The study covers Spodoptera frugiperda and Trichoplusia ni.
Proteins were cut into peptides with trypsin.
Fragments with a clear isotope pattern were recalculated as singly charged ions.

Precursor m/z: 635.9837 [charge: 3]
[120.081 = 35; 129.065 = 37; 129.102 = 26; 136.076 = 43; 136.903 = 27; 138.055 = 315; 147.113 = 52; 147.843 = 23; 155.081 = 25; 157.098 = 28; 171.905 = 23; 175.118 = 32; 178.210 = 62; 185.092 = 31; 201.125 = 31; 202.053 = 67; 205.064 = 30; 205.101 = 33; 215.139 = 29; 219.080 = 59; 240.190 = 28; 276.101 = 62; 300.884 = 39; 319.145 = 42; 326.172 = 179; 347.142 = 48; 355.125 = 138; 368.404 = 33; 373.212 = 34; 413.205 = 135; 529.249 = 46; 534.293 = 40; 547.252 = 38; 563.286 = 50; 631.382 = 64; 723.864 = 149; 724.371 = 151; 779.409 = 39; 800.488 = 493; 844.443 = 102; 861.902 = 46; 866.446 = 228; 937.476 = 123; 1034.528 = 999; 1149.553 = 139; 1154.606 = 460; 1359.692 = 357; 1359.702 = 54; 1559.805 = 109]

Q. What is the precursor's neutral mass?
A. 1904.929 Da, where the mass equals 3 times (m/z − 1.00728).

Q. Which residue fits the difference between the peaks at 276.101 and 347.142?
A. The observed gap, 71.041, agrees with the residue mass of alanine (A), 71.037.

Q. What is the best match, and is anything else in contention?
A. AM[Oxidation]GALSPLDPASYSRPEK
Match confidence: high
Alternatives: none close

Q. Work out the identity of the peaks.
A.
ion	m/z
internal GA	129.065
y1-H2O+	129.102
imm(Y)	136.076
y1+	147.113
b2-CH4SO+	155.081
internal SP-CO	157.098
internal SP	185.092
internal LS	201.125
internal M[Oxidation]G	205.064
b2+	219.080
b3+	276.101
a4+	319.145
internal PLD	326.172
b4+	347.142
y3+	373.212
internal SPLD	413.205
b6-H2O+	529.249
b6+	547.252
y13++	723.864
y13++ iso1	724.371
y6+	779.409
y16++	844.443
y7+	866.446
y8+	937.476
y9+	1034.528
y10+	1149.553
y12+	1359.692
y14+	1559.805

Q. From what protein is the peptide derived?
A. Leukotriene A-4 hydrolase isoform X1 (LOC113504874, A0A7E5WQX7, Trichoplusia ni), residues 42 to 59.

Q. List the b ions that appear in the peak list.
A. b2, b3, b4 and b6.

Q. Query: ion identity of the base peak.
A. m/z 1034.528 corresponds to y9+, i.e. the last 9 residues (PASYSRPEK), charge 1+.